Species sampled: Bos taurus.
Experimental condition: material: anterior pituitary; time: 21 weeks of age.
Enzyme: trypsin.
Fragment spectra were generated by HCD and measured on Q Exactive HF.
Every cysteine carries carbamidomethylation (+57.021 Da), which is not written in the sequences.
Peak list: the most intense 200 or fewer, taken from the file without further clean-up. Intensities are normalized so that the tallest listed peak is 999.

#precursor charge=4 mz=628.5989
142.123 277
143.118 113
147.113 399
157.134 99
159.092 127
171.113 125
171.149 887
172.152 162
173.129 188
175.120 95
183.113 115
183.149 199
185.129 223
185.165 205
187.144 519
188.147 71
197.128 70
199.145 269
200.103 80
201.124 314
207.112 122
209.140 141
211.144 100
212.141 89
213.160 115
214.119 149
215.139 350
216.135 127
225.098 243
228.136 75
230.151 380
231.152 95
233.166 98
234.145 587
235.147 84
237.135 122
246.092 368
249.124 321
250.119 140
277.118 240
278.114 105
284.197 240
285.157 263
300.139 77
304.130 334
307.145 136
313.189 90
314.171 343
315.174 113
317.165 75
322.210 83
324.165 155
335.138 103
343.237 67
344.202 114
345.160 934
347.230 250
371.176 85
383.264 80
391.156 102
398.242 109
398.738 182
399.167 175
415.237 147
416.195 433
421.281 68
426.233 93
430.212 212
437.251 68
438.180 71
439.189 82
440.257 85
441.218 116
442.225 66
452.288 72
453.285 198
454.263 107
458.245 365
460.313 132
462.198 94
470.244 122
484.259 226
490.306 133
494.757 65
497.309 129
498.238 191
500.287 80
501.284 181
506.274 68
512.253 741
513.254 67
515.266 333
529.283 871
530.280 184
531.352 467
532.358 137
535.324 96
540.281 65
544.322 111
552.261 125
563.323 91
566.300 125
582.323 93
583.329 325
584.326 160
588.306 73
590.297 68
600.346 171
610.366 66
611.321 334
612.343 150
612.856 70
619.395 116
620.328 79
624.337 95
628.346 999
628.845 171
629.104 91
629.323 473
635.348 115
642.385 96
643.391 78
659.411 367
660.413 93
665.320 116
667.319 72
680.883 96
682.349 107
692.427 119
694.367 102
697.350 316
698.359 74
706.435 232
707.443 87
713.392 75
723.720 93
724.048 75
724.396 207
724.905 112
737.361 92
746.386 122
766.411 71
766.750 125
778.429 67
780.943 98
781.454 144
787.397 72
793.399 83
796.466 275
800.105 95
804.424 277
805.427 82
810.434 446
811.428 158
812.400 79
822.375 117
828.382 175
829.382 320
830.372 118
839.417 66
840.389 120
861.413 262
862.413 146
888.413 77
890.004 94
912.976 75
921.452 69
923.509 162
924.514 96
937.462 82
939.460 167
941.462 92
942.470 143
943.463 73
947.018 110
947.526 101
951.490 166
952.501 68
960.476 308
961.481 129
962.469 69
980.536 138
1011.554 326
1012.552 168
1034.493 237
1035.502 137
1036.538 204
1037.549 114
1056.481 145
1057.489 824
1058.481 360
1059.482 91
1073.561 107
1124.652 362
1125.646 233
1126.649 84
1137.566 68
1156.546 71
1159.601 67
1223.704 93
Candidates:
- ITKFENAFLSHVISQHQALLSK (prob. 0.99)
Elemental formula: C115H183N31O32
Theoretical neutral mass: 2510.3645 Da
Mass error: +0.8 ppm
Matched intensity: 24%
Backbone bonds with an ion: 20 of 21
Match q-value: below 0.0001
Protein match: ATP synthase F(1) complex subunit alpha, mitochondrial (ATP5F1A, P19483)
Taxon: Bos taurus
Neutral mass: 2510.366 Da
Explained peaks: y2 (234.15) | a2 (187.14) | y5 (531.35) | y1 (147.11) | y6 (659.41) | y10 (1124.65) | b2 (215.14) | y9 (1011.55) | b7 (804.42) | y7 (796.47) | y3 (347.23) | y10 M+1 (1125.65) | y13++ (724.40) | y7++ (398.74) | y9 M+1 (1012.55) | b8 (951.49) | internal SHV (324.17) | y5 M+1 (532.36) | b4 (490.31) | y4 (460.31) | y2-H2O (216.14) | y20+++ M+1 (766.75) | y17++ (947.02) | y12+++ (454.26) | b12++ (694.37) | y17++ M+1 (947.53) | y14++ (780.94) | y6-NH3 (642.39) | y12++ (680.88) | precursor-NH3++++ (624.34) | y21+++ (800.11) | internal FENA (462.20) | y16++ (890.00) | y11 (1223.70) | y19+++ (723.72) | y6 M+1 (660.41) | internal QAL (313.19) | y10 M+2 (1126.65) | y2 M+1 (235.15) | b7 M+1 (805.43) | y6-NH3 M+1 (643.39) | y19+++ M+1 (724.05) | b7-NH3 (787.40) | a2 M+1 (188.15) | y20+++ (766.41) | b2-H2O (197.13) | internal LSHV (437.25) | y9++ (506.27) | b8 M+1 (952.50) | b3 (343.24)